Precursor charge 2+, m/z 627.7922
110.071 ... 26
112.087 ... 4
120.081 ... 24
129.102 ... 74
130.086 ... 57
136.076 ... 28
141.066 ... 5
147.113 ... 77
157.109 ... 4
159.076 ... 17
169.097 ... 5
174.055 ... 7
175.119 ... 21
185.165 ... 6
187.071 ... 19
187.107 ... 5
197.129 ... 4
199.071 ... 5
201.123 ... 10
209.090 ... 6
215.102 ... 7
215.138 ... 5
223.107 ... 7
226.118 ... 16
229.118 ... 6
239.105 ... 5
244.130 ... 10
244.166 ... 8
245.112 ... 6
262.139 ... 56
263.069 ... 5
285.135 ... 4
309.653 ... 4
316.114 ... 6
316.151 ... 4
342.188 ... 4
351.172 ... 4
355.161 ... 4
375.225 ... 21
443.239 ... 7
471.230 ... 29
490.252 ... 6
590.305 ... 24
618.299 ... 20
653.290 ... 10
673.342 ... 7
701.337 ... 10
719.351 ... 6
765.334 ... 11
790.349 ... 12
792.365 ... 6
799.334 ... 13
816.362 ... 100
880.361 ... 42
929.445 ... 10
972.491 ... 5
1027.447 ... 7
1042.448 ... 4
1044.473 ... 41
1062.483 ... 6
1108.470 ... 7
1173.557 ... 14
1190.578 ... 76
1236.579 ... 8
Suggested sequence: RANEFM[Oxidation]DLDK
Assignment confidence: firm, 99%
Other contenders: -
Elemental formula: C52H83N15O19S
Explained intensity: 61%
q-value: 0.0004
Observed mass: 1253.570 Da
Marked peaks: imm. R-NH3 = 112.087, imm. F = 120.081, y1-H2O = 129.102, y1-NH3 = 130.086, y1 = 147.113, y2-H2O = 244.130, y2-NH3 = 245.112, y2 = 262.139, b5++ = 309.653, b3 = 342.188, y3 = 375.225, a4 = 443.239, b4 = 471.230, y4 = 490.252, a5 = 590.305, b5 = 618.299, b6-CH4SO = 701.337, b6 = 765.334, b7-CH4SO = 816.362, b7 = 880.361, b8-CH4SO = 929.445, y8 = 1027.447, b9-CH4SO = 1044.473, b9 = 1108.470

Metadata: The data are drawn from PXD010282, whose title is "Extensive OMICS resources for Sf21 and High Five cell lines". Organisms in this study: Spodoptera frugiperda and Trichoplusia ni. Enzymatic digestion was performed using trypsin. Fragments with a clear isotope pattern were recalculated as singly charged ions.